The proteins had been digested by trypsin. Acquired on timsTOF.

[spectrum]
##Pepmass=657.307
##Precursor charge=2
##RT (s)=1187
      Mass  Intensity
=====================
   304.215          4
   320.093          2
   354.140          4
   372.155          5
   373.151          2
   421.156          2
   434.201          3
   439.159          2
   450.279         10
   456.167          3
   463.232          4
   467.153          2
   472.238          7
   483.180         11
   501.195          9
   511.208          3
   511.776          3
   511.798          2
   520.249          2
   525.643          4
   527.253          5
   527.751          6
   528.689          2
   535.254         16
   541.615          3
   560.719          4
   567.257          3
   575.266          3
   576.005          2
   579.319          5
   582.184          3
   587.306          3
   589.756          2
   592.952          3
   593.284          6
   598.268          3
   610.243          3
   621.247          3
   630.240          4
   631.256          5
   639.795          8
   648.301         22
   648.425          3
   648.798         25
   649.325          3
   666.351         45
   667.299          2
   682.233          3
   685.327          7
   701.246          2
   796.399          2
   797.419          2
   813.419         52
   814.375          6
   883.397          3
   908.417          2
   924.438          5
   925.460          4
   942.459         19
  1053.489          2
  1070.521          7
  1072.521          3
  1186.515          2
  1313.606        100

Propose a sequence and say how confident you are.
1. ENQEFSEFRK: 0.99

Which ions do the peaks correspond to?
precursor: 1313.606
y6: 813.419
y5: 666.351
precursor-17^2: 648.798
precursor-18^2: 648.301
y7: 942.459
b4-18: 483.180
y3: 450.279
b4: 501.195
y8: 1070.521
y8-17^2 isotope: 527.751
y7-18: 924.438
y4: 579.319
y8-17^2: 527.253
b3-18: 354.140
b5-18: 630.240
y5-17: 649.325
y8-17: 1053.489
int SEFR: 520.249
y6-17: 796.399

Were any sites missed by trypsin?
1; cleavage was missed after R9.